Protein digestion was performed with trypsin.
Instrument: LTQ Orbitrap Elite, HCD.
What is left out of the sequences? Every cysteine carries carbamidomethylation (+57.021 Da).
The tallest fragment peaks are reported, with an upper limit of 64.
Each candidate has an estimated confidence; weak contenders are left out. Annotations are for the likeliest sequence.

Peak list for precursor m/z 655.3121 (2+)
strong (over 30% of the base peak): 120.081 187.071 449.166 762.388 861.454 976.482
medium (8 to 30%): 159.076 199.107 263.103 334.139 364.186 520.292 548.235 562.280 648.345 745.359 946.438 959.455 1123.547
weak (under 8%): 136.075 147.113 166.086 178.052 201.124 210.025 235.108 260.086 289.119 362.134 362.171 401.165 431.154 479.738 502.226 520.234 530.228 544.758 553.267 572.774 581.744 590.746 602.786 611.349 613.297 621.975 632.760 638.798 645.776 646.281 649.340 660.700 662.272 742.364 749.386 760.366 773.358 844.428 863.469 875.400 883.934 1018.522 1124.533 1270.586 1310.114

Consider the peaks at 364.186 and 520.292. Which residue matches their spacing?
It works out to 156.106, which fits arginine (R) (residue mass 156.101).

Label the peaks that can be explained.
y1+ (166.09) | y3+ (364.19) | y4+ (520.29) | y5+ (648.35) | y6+ (762.39) | y7+ (861.45) | y8+ (976.48) | y9+ (1123.55) | y9++ (562.28) | b2+ (187.07) | b3+ (334.14) | b4+ (449.17) | b5+ (548.24) | b6+ (662.27) | b8+ (946.44) | b10++ (572.77) | y6-NH3+ (745.36) | y7-NH3+ (844.43) | y8-NH3+ (959.46) | y8-H2O++ (479.74) | b4-H2O+ (431.15) | b5-H2O+ (530.23) | a2+ (159.08) | internal PT (199.11) | internal FD-CO (235.11) | internal FD (263.10) | internal FDV (362.17) | imm F (120.08)

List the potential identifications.
DAFDVNQRPTF
ID confidence: 0.99

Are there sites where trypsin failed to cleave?
The peptide contains none.

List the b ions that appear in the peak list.
b2, b3, b4, b5, b6, b8 and b10.

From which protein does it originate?
Pre-mRNA-splicing factor cwf28 (cwf28, O43031), residues 214 to 224.

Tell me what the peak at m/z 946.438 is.
m/z: 946.438 | Ion: b8+ | Description: the first 8 residues (DAFDVNQR), charge 1+